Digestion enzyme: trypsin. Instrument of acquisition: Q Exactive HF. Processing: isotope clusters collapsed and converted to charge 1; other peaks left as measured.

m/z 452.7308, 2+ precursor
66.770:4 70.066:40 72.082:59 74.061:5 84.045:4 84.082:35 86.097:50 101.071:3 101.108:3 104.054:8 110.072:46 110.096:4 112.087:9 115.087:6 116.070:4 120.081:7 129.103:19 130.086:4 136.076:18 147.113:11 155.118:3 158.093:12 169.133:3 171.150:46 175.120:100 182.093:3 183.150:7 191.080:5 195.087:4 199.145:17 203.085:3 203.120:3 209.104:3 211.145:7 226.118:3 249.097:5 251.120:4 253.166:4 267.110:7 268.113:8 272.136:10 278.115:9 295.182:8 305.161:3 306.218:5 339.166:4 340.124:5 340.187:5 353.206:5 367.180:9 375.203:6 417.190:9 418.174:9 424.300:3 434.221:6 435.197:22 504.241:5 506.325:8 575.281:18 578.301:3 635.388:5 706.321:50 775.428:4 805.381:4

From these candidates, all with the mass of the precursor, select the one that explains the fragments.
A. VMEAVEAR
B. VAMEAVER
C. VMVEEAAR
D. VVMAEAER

The peptide is VVMAEAER (D).

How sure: confident, 99%
Interpreted peaks: y1+ 175.120, V immonium 72.082, y6+ 706.321, a2+ 171.150, y5+ 575.281, b2+ 199.145, y1-NH3+ 158.093, R-NH3 immonium 112.087, M immonium 104.054, y3+ 375.203, y4+ 504.241, y7+ 805.381, E-H2O immonium 84.045, int MA 203.085